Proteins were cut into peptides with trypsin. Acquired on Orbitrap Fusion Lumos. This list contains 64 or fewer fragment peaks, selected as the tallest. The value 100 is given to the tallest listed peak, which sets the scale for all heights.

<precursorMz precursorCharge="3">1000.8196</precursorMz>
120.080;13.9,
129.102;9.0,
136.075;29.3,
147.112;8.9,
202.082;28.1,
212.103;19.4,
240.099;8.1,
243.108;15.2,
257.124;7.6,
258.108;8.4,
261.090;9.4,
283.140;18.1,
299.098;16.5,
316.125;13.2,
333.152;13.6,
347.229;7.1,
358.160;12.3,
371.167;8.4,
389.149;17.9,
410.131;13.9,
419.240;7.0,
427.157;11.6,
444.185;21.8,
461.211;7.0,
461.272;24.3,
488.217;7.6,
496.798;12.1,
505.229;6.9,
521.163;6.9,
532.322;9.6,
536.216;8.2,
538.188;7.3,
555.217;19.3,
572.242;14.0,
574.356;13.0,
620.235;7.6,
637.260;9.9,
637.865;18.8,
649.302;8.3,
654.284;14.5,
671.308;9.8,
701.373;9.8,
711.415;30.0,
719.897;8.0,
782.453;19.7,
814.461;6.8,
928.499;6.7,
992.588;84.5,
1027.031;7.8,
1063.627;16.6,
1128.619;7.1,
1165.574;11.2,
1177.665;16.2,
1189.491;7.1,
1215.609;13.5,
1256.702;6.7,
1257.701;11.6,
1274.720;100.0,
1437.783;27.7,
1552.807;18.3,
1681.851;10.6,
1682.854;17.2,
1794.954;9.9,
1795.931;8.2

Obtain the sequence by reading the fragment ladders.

Given a precursor m/z of 1000.8196 and a charge of 3+, the neutral mass equals 2999.437 Da.

Start at 19.018 (water plus a proton) and follow the y series from the C-terminus:
y1 147.112: +128.094 = K
y3 347.229: +200.117 = a gap (could be L/I + S, or T + V, in either order)
y4 461.272: +114.043 = N
y5 574.356: +113.084 = L/I
y6 711.415: +137.059 = H
y7 782.453: +71.038 = A
y9 992.588: +210.135 = a gap (could be L/I + P, in either order)
y10 1063.627: +71.039 = A
y11 1177.665: +114.038 = N
y12 1274.720: +97.055 = P
y13 1437.783: +163.063 = Y
y14 1552.807: +115.024 = D
y15 1681.851: +129.044 = E
y16 1794.954: +113.103 = L/I
From the final y ion to the whole peptide (MH+): 1205.49 = a stretch that the mass alone does not identify

b-ion series, N-terminus onward, starting at 1.007 (a proton):
b2 202.082: +201.075 = a gap (could be N + S, in either order)
b3 316.125: +114.043 = N
b4 444.185: +128.060 = Q
b5 572.242: +128.057 = Q
b6 671.308: +99.066 = V

Given the precursor mass, the b ion at 671.308 and the y ion at 1794.954 break bonds that are 535.19 apart: a stretch that the mass alone does not identify

Result: [201.075 Da]NQQV[535.19 Da]LEDYPNA[210.135 Da]AHLN[200.117 Da]K, incomplete where a mass is shown. Leu and Ile weigh the same, so both are written L.

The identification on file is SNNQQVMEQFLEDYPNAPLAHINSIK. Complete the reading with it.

SN weighs 201.075, for the gap of 201.075.
MEQF weighs 535.210, for the gap of 535.19.
PL weighs 210.137, for the gap of 210.135.
SI weighs 200.116, for the gap of 200.117.
The peptide's calculated mass is 2999.445 Da.

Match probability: 99%
Interpreted peaks:
immonium F	120.080
y1-H2O	129.102
immonium Y	136.075
y1	147.112
b2	202.082
int(PN)	212.103
int(EQ-H2O)	240.099
int(NQ)	243.108
int(QQ)	257.124
int(EQ)	258.108
int(ME)	261.090
int(PNA)	283.140
b3-NH3	299.098
b3	316.125
y3	347.229
int(LED)	358.160
int(NQQ)	371.167
int(MEQ)	389.149
int(PLAH)	419.240
b4-NH3	427.157
b4	444.185
y4	461.272
int(QVME)	488.217
y9++	496.798
int(FLED)	505.229
y10++	532.322
int(MEQF)	536.216
b5-NH3	555.217
b5	572.242
y5	574.356
y12++	637.865
b6-NH3	654.284
b6	671.308
y6	711.415
y7	782.453
y9	992.588
y18-NH3++	1027.031
y10	1063.627
y20++	1165.574
y11	1177.665
b10-NH3	1189.491
y12-H2O	1256.702
y12-NH3	1257.701
y12	1274.720
y13	1437.783
y14	1552.807
y15	1681.851
y15 iso1	1682.854
y16	1794.954